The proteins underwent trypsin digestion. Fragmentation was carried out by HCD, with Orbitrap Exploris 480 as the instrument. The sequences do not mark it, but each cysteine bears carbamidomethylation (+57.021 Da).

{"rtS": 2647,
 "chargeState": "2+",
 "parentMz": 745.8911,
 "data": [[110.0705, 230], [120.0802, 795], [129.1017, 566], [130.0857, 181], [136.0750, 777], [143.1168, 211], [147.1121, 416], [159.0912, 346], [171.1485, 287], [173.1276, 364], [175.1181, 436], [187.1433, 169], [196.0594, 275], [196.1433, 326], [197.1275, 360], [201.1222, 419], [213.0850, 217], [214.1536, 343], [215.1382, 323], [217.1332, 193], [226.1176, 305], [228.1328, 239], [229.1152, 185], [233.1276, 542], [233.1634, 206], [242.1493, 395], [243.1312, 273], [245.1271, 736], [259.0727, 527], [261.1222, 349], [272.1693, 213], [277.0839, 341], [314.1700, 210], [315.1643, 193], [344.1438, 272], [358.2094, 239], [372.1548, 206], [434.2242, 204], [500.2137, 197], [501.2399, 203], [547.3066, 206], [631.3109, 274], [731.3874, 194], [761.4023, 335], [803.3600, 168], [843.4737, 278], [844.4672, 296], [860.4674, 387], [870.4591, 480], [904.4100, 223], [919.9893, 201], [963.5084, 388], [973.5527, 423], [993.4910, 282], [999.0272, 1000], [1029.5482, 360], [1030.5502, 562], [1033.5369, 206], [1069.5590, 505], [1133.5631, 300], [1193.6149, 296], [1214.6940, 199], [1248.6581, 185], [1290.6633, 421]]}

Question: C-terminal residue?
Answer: Lysine, K.

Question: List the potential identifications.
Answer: EM(+15.99)LQLVDVLASEK - 99%

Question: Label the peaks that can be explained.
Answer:
ion	m/z
y1-H2O	129.1017
b2-H2O	259.0727
y9	973.5527
y1	147.1121
y8	860.4674
b2	277.0839
y7	761.4023
b5	631.3109
b2-CH4SO	213.0850
b3-H2O	372.1548
y5	547.3066
y4	434.2242
y11	1214.6940
b4-H2O	500.2137
y1-NH3	130.0857

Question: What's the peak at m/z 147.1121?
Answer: At m/z 147.1121 the ion is y1, which denotes the last residue (K), charge 1+.

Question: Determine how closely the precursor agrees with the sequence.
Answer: Calculation gives m/z 745.8922, hence an error of -1.4 ppm.

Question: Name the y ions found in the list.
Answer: y1, y4, y5, y7, y8, y9 and y11.

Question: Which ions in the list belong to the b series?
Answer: b2 and b5.